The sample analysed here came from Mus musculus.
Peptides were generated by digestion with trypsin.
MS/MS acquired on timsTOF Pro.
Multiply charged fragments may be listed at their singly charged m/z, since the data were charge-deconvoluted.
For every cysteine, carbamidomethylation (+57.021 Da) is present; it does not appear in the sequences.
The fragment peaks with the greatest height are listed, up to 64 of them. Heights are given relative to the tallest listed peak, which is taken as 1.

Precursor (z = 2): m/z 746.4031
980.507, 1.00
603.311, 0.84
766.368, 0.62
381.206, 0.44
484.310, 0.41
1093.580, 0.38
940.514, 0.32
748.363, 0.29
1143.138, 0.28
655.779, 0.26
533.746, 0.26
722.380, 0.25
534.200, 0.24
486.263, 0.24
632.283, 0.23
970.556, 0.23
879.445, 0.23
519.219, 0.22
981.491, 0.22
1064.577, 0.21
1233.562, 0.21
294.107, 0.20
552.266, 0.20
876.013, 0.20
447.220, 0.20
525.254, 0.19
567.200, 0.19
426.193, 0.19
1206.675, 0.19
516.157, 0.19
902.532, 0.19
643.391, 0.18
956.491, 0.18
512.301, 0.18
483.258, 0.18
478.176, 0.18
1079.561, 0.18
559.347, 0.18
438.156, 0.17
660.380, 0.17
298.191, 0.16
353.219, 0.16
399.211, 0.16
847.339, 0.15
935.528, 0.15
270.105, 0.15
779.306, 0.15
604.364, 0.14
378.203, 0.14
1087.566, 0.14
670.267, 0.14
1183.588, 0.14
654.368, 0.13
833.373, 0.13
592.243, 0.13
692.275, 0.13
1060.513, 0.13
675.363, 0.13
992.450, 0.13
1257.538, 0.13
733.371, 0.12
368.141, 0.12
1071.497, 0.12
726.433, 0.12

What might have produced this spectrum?
PTSLLTLYLDNNK, confident, 99%

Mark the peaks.
y5 at 603.31; y6 +Y at 766.37; y7 +L at 879.45; y8 +T at 980.51; y9 +L at 1093.58; y10 +L at 1206.68; b5 at 512.30; b7 +TL at 726.43; y6-H2O at 748.36; b4-H2O at 381.21; a5 at 484.31; TLY internal at 378.20

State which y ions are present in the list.
y5, y6, y7, y8, y9 and y10.

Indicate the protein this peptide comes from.
Lumican (Lum, P51885), residues 204 to 216.

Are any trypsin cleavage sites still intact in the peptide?
None were missed.

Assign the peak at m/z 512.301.
The signal at m/z 512.301 corresponds to b5, namely the first 5 residues (PTSLL), charge 1+.